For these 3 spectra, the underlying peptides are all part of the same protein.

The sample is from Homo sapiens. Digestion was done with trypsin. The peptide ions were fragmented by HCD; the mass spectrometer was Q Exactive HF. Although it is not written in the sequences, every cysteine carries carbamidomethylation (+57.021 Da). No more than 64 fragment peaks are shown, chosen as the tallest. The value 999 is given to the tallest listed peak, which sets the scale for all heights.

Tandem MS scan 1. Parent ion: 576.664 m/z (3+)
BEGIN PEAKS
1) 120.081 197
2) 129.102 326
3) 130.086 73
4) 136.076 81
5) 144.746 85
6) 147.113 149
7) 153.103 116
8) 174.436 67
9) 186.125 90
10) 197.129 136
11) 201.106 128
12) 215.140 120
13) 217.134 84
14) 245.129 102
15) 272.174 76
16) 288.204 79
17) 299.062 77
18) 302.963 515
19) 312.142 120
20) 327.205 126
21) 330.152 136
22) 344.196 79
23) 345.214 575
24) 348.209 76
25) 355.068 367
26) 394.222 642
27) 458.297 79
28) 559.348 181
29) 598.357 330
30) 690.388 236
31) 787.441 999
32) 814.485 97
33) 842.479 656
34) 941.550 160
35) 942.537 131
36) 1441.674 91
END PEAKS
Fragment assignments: y7 = 787.441, b8 = 842.479, y7(2+) = 394.222, y3 = 345.214, b6 = 598.357, y1-18 = 129.102, y6 = 690.388, immonium F = 120.081, y5 = 559.348, b9 = 941.550, y1 = 147.113, int(VP) = 197.129, y3-18 = 327.205, int(TL) = 215.140, int(PF) = 245.129, a8 = 814.485, int(KG) = 186.125, int(PF-28) = 217.134, int(VPF) = 344.196, y4 = 458.297, b7(2+) = 348.209, y1-17 = 130.086
Best candidate: AKGLEVPFVPMTLPTK
Confidence: 99%

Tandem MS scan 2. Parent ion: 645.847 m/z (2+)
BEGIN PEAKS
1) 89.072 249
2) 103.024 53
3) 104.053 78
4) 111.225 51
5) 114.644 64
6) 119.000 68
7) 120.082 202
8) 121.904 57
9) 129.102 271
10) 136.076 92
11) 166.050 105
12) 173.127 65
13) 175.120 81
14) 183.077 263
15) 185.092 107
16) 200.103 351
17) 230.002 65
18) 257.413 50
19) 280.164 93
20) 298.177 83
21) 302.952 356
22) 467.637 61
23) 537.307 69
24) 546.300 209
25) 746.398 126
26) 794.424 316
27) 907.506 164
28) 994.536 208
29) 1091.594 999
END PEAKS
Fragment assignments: y9 = 1091.594, b2 = 200.103, y6 = 794.424, b2-17 = 183.077, y9(2+) = 546.300, y8 = 994.536, immonium F = 120.082, y7 = 907.506, int(PS) = 185.092, int(PSL-18) = 280.164, int(PSL) = 298.177, y1 = 175.120, immonium M = 104.053
Best candidate: AQPSLFVEMLR
Confidence: 99%

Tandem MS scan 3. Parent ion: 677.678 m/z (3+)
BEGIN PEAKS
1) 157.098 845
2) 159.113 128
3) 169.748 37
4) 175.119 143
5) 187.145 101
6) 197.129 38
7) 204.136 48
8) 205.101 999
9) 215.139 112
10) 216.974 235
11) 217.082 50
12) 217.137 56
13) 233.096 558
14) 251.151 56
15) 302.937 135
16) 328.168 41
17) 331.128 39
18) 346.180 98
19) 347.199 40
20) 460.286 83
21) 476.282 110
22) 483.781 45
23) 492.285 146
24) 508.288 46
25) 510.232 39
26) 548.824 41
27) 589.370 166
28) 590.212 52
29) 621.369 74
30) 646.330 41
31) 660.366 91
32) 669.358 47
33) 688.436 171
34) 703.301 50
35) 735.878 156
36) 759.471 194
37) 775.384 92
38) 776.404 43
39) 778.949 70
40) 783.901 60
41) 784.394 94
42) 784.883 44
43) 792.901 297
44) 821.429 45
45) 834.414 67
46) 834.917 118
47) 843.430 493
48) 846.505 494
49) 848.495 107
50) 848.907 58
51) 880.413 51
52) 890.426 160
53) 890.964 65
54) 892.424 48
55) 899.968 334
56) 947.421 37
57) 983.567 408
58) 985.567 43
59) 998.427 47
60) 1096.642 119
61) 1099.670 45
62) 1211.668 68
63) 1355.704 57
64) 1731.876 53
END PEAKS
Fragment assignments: a2 = 205.101, b2 = 233.096, y8 = 846.505, y16(2+) = 843.430, y9 = 983.567, y17(2+) = 899.968, y15(2+) = 792.901, y7 = 759.471, y6 = 688.436, y5 = 589.370, y14(2+) = 735.878, y9(2+) = 492.285, y1 = 175.119, y10 = 1096.642, y16-17(2+) = 834.917, int(LT) = 215.139, y4 = 476.282, int(LT-28) = 187.145, b3 = 346.180, y15-17(2+) = 784.394, y11 = 1211.668, y16-18(2+) = 834.414, y17-18(2+) = 890.964, y15-18(2+) = 783.901, int(IH) = 251.151, y13-18(2+) = 669.358, b3-18 = 328.168, y10(2+) = 548.824, int(TND) = 331.128, int(LT-18) = 197.129
Best candidate: TMLTNDGSDIHSAVLSTIR
Confidence: 99%
Further peaks fit a co-eluting peptide: SAIVHLINYQDDAELATR (3+), giving y4 = 460.286, b5 = 508.288, b6 = 621.369, y6 = 660.366, b8 = 848.495, y8 = 890.426

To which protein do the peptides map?
Phosphorylase b kinase regulatory subunit alpha, liver isoform (PHKA2, P46019).

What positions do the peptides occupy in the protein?
TMLTNDGSDIHSAVLSTIR (569-587), AKGLEVPFVPMTLPTK (706-721), AQPSLFVEMLR (904-914).

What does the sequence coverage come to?
That is 46 of 1235 residues, so 4%.